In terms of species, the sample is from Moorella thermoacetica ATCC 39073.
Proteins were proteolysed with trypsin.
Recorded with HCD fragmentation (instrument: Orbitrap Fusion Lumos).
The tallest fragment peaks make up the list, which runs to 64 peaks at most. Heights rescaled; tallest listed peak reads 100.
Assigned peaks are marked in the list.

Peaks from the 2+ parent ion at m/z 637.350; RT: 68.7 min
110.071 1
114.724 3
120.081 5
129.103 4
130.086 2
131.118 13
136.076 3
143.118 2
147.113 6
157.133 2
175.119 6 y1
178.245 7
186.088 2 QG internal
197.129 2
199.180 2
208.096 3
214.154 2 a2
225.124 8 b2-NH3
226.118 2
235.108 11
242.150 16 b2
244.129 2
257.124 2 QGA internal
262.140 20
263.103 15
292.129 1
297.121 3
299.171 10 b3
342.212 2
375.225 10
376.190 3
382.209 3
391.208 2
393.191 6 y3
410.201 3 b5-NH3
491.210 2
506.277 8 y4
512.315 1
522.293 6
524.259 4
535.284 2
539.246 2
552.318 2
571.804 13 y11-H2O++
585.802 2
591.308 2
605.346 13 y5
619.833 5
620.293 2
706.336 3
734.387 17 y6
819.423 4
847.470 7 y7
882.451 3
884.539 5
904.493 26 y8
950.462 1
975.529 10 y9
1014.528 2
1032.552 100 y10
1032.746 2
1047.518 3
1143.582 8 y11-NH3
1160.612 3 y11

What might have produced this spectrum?
LQGAGLEVIMSR
Confidence: confident, 99%

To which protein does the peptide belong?
N-acetylmuramoyl-L-alanine amidase (Moth_1272, Q2RJ03), residues 40 to 51; it is shared, with other genes numbering 2.

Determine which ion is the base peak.
m/z 1032.552, ion y10, the last 10 residues (GAGLEVIMSR), charge 1+.

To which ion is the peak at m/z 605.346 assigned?
m/z 605.346: y5, the last 5 residues (VIMSR), charge 1+.